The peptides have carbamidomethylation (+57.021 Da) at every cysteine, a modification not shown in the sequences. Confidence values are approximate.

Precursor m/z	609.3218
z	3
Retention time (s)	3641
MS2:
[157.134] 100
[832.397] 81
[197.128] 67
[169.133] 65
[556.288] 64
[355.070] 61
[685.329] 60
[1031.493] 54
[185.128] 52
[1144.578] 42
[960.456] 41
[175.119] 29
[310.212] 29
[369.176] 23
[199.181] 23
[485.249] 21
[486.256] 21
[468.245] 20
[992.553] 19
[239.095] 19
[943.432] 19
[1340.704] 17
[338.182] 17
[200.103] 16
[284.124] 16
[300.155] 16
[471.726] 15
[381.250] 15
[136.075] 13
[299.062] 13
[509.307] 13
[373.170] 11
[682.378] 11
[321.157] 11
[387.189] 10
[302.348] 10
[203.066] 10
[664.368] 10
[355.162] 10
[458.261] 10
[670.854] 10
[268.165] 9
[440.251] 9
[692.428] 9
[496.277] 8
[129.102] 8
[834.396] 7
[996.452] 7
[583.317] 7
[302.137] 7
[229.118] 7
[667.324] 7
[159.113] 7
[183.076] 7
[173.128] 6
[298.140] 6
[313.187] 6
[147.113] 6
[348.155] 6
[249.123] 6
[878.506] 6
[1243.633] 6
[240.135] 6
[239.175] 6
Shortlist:
  ALDSVPVLAQFEAFYR: 99%
PTMs: none
Monoisotopic mass: 1824.9410 Da
Error: +1.4 ppm
Order taken from the database: A1-L2, P6-V7
What each peak is:
175.12: y1
338.18: y2
485.25: y3
556.29: y4
685.33: y5
832.40: y6
960.46: y7
1031.49: y8
1144.58: y9
1340.70: y11
670.85: y11(2+)
185.13: b2
300.16: b3
387.19: b4
486.26: b5
682.38: b7
321.16: y2-NH3
667.32: y5-H2O
943.43: y7-NH3
471.73: y7-H2O(2+)
369.18: b4-H2O
468.25: b5-H2O
664.37: b7-H2O
157.13: a2
458.26: a5
169.13: int VP-CO
197.13: int VP
200.10: int AQ
203.07: int DS
229.12: int LD
284.12: int DSV-H2O
302.14: int DSV
310.21: int PVL
313.19: int LAQ
348.16: int FEA
381.25: int PVLA
509.31: int PVLAQ
136.08: imm. Y

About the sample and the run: Biological source: Giardia duodenalis assemblage B. Recorded for this sample: strain: WBC6; material: trophozoites; genotype: wild type (untransfected); medium: modified TYI-S-33. The protein sample was treated with trypsin for digestion. Instrument: Q Exactive HF; fragmentation: HCD.